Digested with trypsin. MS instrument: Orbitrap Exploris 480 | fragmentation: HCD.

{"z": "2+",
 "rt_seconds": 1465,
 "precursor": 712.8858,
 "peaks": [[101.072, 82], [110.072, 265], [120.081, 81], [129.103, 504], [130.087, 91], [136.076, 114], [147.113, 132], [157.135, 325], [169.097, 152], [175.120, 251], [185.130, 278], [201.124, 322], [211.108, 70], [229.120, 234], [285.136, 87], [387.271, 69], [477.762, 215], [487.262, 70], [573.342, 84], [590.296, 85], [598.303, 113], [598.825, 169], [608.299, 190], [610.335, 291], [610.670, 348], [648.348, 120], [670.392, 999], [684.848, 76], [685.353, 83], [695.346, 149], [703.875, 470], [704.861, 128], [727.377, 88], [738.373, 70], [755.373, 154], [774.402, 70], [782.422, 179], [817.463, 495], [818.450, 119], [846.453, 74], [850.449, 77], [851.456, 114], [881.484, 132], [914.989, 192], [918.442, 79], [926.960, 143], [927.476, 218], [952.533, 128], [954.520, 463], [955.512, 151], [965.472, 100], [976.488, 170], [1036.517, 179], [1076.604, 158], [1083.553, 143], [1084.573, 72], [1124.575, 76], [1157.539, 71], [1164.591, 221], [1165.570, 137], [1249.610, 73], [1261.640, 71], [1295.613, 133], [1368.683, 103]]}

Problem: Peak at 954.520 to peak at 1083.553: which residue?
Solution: Delta = 129.033; match: glutamate (E) (residue mass 129.043).

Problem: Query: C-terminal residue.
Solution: Arginine, written R.

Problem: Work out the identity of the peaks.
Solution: 175.120 y1, 387.271 y3, 573.342 y5, 670.392 y6, 817.463 y7, 954.520 y8, 477.762 y8 2+, 1083.553 y9, 598.825 y10 2+, 648.348 y11 2+, 229.120 b2, 608.299 b5, 755.373 b6, 211.108 b2-H2O, 590.296 b5-H2O, 201.124 a2, 727.377 a6, 703.875 precursor-H2O 2+, 285.136 internal HF, 110.072 immonium H, 120.081 immonium F

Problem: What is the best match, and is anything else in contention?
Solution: EVLEHFPGEVLR (confidence 0.99)